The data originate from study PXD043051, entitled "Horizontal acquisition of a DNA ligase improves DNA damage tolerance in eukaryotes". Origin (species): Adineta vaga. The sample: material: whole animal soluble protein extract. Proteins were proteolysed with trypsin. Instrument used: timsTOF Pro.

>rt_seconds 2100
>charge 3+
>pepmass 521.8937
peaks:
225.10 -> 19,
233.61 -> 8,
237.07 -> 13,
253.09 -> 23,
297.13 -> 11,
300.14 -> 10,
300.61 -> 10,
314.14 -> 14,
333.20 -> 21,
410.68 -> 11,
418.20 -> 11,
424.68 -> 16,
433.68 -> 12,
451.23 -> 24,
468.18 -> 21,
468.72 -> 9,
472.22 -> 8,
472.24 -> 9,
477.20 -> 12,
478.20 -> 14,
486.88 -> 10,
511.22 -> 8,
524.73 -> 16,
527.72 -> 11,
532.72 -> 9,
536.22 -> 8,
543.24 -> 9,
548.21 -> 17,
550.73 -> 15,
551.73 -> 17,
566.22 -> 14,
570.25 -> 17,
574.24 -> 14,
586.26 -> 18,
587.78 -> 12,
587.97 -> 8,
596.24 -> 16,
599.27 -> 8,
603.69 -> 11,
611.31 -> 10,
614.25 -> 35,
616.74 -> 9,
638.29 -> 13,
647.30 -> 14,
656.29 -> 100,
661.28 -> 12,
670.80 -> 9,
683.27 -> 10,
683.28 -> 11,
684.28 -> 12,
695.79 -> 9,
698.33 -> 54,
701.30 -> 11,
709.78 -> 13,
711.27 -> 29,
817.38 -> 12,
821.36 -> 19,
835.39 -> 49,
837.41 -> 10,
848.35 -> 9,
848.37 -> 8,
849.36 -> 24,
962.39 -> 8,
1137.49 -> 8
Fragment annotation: y2 at 333.20; y4 at 611.31; y5 at 698.33; y6 at 835.39; y6²⁺ at 418.20; y8²⁺ at 543.24; y10²⁺ at 656.29; b2 at 253.09; b5 at 566.22; b7²⁺ at 433.68; b8²⁺ at 477.20; b9²⁺ at 550.73; y6-H2O at 817.38; y10-H2O²⁺ at 647.30; b5-H2O at 548.21; b6-H2O at 711.27; b8-H2O²⁺ at 468.18; a2 at 225.10; int. PESYH at 614.25
Candidates:
1. DHPESYHSFMWK (confidence 99%)
Mods: none
Chemical formula: C72H94N18O20S
Calculated mass: 1562.6612 Da
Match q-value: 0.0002
Observed mass: 1562.659 Da